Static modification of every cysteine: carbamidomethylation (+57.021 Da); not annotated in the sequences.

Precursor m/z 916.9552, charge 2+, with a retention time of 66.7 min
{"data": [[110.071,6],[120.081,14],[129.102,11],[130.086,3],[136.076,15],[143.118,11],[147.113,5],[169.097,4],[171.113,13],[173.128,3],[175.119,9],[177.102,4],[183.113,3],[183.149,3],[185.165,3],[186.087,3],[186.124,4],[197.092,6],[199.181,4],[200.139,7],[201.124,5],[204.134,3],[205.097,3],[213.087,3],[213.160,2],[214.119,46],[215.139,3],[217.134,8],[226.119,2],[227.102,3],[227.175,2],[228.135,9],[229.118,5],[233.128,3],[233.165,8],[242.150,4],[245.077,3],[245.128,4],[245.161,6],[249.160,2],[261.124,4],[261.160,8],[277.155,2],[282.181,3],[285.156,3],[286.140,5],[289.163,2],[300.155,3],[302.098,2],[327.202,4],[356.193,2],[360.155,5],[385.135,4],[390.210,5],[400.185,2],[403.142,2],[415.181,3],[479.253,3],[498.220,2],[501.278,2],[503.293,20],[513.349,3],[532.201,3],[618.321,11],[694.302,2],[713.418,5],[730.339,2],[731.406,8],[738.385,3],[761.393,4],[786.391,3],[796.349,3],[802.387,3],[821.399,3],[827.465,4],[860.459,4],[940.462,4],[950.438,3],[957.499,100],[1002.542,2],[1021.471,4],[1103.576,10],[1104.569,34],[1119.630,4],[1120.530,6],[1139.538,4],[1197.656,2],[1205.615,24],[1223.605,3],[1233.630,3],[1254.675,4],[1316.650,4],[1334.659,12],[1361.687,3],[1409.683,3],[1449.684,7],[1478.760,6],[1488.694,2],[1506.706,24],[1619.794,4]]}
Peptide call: VNIGDETFPEIDLTNR 99%
Mods: none | Cleavages seen: 13 of 15 | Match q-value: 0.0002
Fragment assignments: 175.119 is y1, 289.163 is y2, 390.210 is y3, 503.293 is y4, 618.321 is y5, 731.406 is y6, 957.499 is y8, 479.253 is y8^2, 1104.569 is y9, 1205.615 is y10, 1334.659 is y11, 1449.684 is y12, 1506.706 is y13, 1619.794 is y14, 214.119 is b2, 327.202 is b3, 1316.650 is y11-H2O, 1488.694 is y13-H2O, 197.092 is b2-NH3, 186.124 is a2, 143.118 is int(IG-CO), 171.113 is int(IG), 200.139 is int(NI-CO), 201.124 is int(ID-CO), 215.139 is int(LT), 217.134 is int(FP-CO), 227.102 is int(PE), 228.135 is int(NI), 229.118 is int(ID), 245.077 is int(DE), 245.128 is int(FP), 285.156 is int(NIG), 286.140 is int(IGD), 302.098 is int(GDE), 400.185 is int(NIGD), 415.181 is int(IGDE), 120.081 is imm F

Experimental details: Enzyme: trypsin. Peptides were fragmented with HCD and the spectra were recorded on Orbitrap Exploris 480.